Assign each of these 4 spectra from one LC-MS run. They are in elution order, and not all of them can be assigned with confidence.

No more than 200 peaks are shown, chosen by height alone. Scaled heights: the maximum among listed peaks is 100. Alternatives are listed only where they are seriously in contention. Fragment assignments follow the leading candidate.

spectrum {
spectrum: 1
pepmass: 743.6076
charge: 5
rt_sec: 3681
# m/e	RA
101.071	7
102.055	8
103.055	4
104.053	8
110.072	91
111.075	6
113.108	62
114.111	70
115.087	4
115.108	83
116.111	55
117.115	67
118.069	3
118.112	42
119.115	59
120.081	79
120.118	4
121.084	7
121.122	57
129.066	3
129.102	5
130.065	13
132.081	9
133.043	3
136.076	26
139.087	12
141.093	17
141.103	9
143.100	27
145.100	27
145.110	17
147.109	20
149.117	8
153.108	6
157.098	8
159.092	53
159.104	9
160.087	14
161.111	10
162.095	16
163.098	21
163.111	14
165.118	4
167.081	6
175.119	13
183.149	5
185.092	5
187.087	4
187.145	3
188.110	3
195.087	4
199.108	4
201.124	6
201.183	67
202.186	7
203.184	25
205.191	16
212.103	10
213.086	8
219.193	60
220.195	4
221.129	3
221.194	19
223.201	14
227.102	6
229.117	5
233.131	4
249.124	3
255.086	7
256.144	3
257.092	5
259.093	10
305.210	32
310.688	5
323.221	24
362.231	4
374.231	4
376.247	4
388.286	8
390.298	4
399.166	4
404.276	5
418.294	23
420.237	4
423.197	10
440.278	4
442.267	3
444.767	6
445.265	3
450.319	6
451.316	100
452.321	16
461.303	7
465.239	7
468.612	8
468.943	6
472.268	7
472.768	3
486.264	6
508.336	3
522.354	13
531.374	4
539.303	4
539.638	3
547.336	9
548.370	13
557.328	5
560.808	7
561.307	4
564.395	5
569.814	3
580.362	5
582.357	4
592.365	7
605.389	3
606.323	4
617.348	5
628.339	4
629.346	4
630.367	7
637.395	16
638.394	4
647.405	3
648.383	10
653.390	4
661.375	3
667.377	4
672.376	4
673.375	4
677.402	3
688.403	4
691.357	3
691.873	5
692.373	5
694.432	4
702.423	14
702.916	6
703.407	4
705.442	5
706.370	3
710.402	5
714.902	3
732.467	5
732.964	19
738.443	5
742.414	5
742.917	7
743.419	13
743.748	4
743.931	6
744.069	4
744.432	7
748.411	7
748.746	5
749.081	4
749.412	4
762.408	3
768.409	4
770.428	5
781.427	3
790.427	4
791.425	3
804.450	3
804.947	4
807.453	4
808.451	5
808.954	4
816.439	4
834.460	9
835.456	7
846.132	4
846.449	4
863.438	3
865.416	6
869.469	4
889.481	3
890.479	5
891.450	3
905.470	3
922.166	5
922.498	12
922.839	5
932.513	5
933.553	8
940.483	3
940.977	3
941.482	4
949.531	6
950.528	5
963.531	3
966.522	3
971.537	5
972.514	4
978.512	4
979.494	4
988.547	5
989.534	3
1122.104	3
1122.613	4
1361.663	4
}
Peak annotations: 451.316 is y1 +K(+304.21) | 637.395 is y2 +W | 738.443 is y3 +T | 949.531 is y5 +PN | 418.294 is b1 +(+304.21)-I | 547.336 is b2 +E | 648.383 is b3 +T | 834.460 is b4 +W | 486.264 is b5 2+ +H | 702.423 is b6 2+ +K(+304.21) | 468.612 is b6 3+ | 808.451 is b8 2+ +PD | 539.303 is b8 3+ | 667.377 is b12 3+ | 710.402 is b13 3+ +E | 1122.104 is b14 2+ +N | 748.411 is b14 3+ | 781.427 is b15 3+ +V | 846.132 is b17 3+ +HG | 922.166 is b19 3+ +LD | 310.688 is y2-NH3 2+ | 932.513 is y5-NH3 | 905.470 is y13-NH3 2+ | 630.367 is b3-H2O | 390.298 is a1 | 423.197 is internal HGLD | 102.055 is E immonium | 110.072 is H immonium | 159.092 is W immonium | 305.210 is whole tag | 113.108 is reporter | 114.111 is reporter | 115.108 is reporter | 116.111 is reporter | 117.115 is reporter | 118.112 is reporter | 119.115 is reporter | 120.118 is reporter | 121.122 is reporter | 111.075 is H immonium isotope | 452.321 is y1 isotope | 468.943 is b6 3+ isotope | 539.638 is b8 3+ isotope | 638.394 is y2 isotope | 748.746 is b14 3+ isotope | 749.081 is b14 3+ 2nd isotope | 749.412 is b14 3+ 3rd isotope | 808.954 is b8 2+ isotope | 835.456 is b4 isotope | 922.498 is b19 3+ isotope | 922.839 is b19 3+ 2nd isotope | 950.528 is y5 isotope | 1122.613 is b14 2+ isotope
Leading candidate: (+304.21)-IETWHK(+304.21)PDLGTLENVHGLDPNTWK(+304.21) at M+1 - moderate; alternatively (+304.21)-IETWHK(+304.21)PDLGTLEN(+0.98)VHGLDPNTWK(+304.21) - very low
From protein: Phosphatidylinositol transfer protein beta isoform (PITPNB, P48739)

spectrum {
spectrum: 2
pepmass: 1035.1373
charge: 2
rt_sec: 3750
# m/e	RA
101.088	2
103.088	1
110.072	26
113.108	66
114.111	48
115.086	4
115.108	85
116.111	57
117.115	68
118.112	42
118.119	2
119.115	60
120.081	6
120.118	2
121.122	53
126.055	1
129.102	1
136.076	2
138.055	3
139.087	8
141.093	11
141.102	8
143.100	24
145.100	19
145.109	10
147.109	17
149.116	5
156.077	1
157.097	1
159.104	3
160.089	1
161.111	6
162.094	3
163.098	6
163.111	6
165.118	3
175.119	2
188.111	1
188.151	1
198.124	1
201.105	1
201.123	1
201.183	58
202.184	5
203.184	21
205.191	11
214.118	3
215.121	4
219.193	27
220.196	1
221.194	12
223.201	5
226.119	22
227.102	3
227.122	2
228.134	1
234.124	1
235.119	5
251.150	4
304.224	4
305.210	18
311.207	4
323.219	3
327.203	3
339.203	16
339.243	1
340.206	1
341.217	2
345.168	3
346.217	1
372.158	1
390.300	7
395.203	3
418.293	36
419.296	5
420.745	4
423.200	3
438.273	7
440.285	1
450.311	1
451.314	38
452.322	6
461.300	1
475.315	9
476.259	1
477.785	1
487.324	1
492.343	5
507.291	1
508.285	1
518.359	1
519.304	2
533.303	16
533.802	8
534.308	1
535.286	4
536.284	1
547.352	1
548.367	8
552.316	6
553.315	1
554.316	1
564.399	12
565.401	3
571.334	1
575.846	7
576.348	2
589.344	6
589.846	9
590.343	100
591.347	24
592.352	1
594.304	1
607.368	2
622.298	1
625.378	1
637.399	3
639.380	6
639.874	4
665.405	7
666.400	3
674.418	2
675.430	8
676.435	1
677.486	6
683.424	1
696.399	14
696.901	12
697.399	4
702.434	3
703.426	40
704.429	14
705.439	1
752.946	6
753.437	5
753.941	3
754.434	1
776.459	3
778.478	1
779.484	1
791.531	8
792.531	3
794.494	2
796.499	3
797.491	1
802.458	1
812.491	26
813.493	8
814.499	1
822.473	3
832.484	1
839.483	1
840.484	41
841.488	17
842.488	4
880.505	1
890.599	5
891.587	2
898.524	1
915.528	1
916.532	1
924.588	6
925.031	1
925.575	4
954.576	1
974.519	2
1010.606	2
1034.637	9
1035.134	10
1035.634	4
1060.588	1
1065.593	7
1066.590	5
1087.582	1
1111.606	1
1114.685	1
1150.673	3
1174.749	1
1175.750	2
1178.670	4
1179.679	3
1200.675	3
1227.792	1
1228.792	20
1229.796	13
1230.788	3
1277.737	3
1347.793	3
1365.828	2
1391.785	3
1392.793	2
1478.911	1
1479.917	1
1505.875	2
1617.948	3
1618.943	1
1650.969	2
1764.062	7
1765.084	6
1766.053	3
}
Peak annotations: 451.314 is y1 +K(+304.21) | 564.399 is y2 +L | 677.486 is y3 +L | 791.531 is y4 +N | 890.599 is y5 +V | 1228.792 is y8 +PQI | 1365.828 is y9 +H | 683.424 is y9 2+ | 1478.911 is y10 +L | 797.491 is y11 2+ +D | 1650.969 is y12 +G | 418.293 is b1 +(+304.21)-I | 475.315 is b2 +G | 590.343 is b3 +D | 703.426 is b4 +L | 840.484 is b5 +H | 1065.593 is b7 +PQ | 533.303 is b7 2+ | 1178.670 is b8 +I | 589.846 is b8 2+ | 1277.737 is b9 +V | 639.380 is b9 2+ | 1391.785 is b10 +N | 696.399 is b10 2+ | 752.946 is b11 2+ +L | 1617.948 is b12 +L | 822.473 is b5-H2O | 390.300 is a1 | 675.430 is a4 | 812.491 is a5 | 1034.637 is parent 2+ | 198.124 is internal PQ-CO | 214.118 is internal VN | 226.119 is internal PQ | 228.134 is internal NL | 235.119 is internal HP | 251.150 is internal LH | 327.203 is internal IVN | 339.203 is internal PQI | 341.217 is internal QIV | 423.200 is internal GDLH | 440.285 is internal IVNL | 476.259 is internal LHPQ | 552.316 is internal PQIVN | 110.072 is H immonium | 305.210 is whole tag | 113.108 is reporter | 114.111 is reporter | 115.108 is reporter | 116.111 is reporter | 117.115 is reporter | 118.112 is reporter | 118.119 is reporter | 119.115 is reporter | 120.118 is reporter | 121.122 is reporter | 227.122 is internal PQ isotope | 340.206 is internal PQI isotope | 419.296 is b1 isotope | 533.802 is b7 2+ isotope | 534.308 is b7 2+ 2nd isotope | 553.315 is internal PQIVN isotope | 565.401 is y2 isotope | 591.347 is b3 isotope | 592.352 is b3 2nd isotope | 676.435 is a4 isotope | 696.901 is b10 2+ isotope | 697.399 is b10 2+ 2nd isotope | 704.429 is b4 isotope | 705.439 is b4 2nd isotope | 792.531 is y4 isotope | 813.493 is a5 isotope | 814.499 is a5 2nd isotope | 841.488 is b5 isotope | 842.488 is b5 2nd isotope | 1035.134 is parent 2+ isotope | 1035.634 is parent 2+ 2nd isotope | 1066.590 is b7 isotope | 1179.679 is b8 isotope | 1229.796 is y8 isotope | 1392.793 is b10 isotope | 1479.917 is y10 isotope | 1618.943 is b12 isotope
Leading candidate: (+304.21)-IGDLHPQIVNLLK(+304.21) at M+1 - very high
PTMs: an iTRAQ 8-plex tag on the N-terminus and an iTRAQ 8-plex tag on K13 | Backbone bonds with an ion: 11 of 12 | From protein: Collagen alpha-3(VI) chain (COL6A3, P12111)

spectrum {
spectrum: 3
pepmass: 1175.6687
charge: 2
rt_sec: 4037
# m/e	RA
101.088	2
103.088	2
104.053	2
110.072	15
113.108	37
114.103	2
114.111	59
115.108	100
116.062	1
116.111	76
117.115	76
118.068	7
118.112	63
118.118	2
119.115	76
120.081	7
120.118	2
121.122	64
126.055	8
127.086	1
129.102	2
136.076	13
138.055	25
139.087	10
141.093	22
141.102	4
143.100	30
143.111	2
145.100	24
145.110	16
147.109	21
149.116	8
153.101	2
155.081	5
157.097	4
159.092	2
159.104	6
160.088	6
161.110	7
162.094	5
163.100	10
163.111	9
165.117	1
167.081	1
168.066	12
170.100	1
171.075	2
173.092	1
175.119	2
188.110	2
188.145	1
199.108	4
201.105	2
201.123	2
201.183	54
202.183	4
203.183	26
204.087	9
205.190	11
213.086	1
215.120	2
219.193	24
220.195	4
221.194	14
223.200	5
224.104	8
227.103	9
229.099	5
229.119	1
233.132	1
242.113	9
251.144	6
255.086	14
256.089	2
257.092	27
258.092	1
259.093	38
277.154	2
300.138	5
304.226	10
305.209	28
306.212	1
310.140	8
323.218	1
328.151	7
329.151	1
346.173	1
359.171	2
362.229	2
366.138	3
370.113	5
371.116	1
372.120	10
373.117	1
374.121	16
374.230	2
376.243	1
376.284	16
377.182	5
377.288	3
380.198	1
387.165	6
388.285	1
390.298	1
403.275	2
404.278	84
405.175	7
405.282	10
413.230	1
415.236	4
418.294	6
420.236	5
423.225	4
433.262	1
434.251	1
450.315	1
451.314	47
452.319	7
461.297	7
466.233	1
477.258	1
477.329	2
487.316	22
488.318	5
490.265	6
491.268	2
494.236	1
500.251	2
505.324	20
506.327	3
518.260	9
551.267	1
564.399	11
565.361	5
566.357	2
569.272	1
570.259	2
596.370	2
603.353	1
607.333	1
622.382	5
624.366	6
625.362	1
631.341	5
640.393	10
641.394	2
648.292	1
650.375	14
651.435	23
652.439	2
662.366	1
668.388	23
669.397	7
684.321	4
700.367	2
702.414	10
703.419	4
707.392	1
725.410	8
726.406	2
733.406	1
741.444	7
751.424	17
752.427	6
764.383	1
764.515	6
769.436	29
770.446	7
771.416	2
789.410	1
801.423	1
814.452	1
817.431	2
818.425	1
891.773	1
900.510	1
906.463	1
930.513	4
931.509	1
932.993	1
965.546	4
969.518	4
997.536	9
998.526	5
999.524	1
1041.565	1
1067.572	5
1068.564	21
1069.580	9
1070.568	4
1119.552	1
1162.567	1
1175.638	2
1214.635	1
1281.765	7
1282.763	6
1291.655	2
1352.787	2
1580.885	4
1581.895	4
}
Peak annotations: 451.314 is y1 +K(+304.21) | 564.399 is y2 +I | 651.435 is y3 +S | 764.515 is y4 +I | 1281.765 is y9 | 1352.787 is y10 +A | 1580.885 is y12 +PM | 404.278 is b1 +(+304.21)-V | 505.324 is b2 +T | 668.388 is b3 +Y | 769.436 is b4 +T | 997.536 is b6 +PM | 1068.564 is b7 +A | 733.406 is y11-H2O 2+ | 487.316 is b2-H2O | 650.375 is b3-H2O | 751.424 is b4-H2O | 1291.655 is b10-H2O | 376.284 is a1 | 477.329 is a2 | 640.393 is a3 | 741.444 is a4 | 224.104 is internal PGS-H2O | 242.113 is internal PGS | 300.138 is internal PMA | 405.175 is internal PGSY | 518.260 is internal PGSYL | 631.341 is internal PGSYLI | 104.053 is M immonium | 136.076 is Y immonium | 305.209 is whole tag | 113.108 is reporter | 114.103 is reporter | 114.111 is reporter | 115.108 is reporter | 116.111 is reporter | 117.115 is reporter | 118.112 is reporter | 118.118 is reporter | 119.115 is reporter | 120.118 is reporter | 121.122 is reporter | 306.212 is whole tag isotope | 377.288 is a1 isotope | 405.282 is b1 isotope | 452.319 is y1 isotope | 488.318 is b2-H2O isotope | 506.327 is b2 isotope | 641.394 is a3 isotope | 652.439 is y3 isotope | 669.397 is b3 isotope | 752.427 is b4-H2O isotope | 770.446 is b4 isotope | 1282.763 is y9 isotope | 1581.895 is y12 isotope
Leading candidate: (+304.21)-VTYTPMAPGSYLISIK(+304.21) at M+1 - very high
PTMs: an iTRAQ 8-plex tag on the N-terminus and an iTRAQ 8-plex tag on K16 | Backbone bonds with an ion: 10 of 15 | From protein: Filamin-A (FLNA, P21333)

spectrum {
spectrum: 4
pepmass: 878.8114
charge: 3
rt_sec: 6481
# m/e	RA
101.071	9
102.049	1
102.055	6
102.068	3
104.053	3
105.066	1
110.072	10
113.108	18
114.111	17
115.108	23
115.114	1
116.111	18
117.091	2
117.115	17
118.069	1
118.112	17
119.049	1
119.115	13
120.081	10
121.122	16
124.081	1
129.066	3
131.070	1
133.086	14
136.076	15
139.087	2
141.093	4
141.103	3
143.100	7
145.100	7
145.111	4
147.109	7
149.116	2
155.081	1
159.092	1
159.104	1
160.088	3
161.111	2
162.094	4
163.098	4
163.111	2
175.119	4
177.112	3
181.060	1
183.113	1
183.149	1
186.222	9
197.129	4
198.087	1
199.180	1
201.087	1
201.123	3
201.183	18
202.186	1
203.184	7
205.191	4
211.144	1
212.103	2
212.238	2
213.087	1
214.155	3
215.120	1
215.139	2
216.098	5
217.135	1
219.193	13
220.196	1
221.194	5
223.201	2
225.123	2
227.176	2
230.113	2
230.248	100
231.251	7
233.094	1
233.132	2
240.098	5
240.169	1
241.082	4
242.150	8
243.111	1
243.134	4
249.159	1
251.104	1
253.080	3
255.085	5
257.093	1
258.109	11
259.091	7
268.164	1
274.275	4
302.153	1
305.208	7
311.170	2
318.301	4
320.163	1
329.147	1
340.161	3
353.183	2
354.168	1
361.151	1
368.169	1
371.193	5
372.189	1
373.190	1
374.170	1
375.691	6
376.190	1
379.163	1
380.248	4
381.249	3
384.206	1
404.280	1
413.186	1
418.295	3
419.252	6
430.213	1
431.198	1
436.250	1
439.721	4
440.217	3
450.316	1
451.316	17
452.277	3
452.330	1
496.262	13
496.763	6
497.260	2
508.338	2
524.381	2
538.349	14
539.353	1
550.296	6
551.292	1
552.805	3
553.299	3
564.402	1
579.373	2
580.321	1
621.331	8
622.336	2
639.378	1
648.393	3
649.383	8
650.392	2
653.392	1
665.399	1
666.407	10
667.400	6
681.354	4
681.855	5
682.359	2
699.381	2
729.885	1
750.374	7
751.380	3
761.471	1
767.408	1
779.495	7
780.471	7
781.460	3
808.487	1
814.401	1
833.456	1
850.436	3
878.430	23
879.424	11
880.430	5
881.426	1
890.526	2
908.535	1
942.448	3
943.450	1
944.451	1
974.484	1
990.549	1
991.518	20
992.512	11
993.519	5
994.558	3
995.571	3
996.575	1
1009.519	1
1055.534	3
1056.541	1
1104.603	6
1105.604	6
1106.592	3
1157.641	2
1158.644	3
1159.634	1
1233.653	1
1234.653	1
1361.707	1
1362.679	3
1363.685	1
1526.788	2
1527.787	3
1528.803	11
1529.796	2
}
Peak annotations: 451.316 is y1 +K(+304.21) | 538.349 is y2 +S | 666.407 is y3 +Q | 779.495 is y4 +I | 1157.641 is y7 +YSQ | 419.252 is b1 +(+304.21)-N | 550.296 is b2 +M | 621.331 is b3 +A | 750.374 is b4 +E | 991.518 is b6 +QI | 1104.603 is b7 +I | 1361.707 is b9 +QE | 648.393 is y3-H2O | 649.383 is y3-NH3 | 890.526 is y5-NH3 | 974.484 is b6-NH3 | 329.147 is internal AEQ | 353.183 is internal EQI-H2O | 361.151 is internal YSQ-H2O | 371.193 is internal EQI | 379.163 is internal YSQ | 101.071 is Q immonium | 102.055 is E immonium | 104.053 is M immonium | 136.076 is Y immonium | 113.108 is reporter | 114.111 is reporter | 115.108 is reporter | 115.114 is reporter | 116.111 is reporter | 117.115 is reporter | 118.112 is reporter | 119.115 is reporter | 121.122 is reporter | 539.353 is y2 isotope | 622.336 is b3 isotope | 650.392 is y3-NH3 isotope | 751.380 is b4 isotope | 1105.604 is b7 isotope | 1158.644 is y7 isotope
Leading candidate: (+304.21)-NMAEQIIQEIYSQIQSK(+304.21) at M+3 - moderate; alternatively (+304.21)-NMAEQIIQ(+0.98)EIYSQIQSK(+304.21) at M+2 - very low
From protein: Transketolase (TKT, P29401)

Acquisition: Biological source: Homo sapiens. For digestion, trypsin was used. The measurements were made on Q Exactive.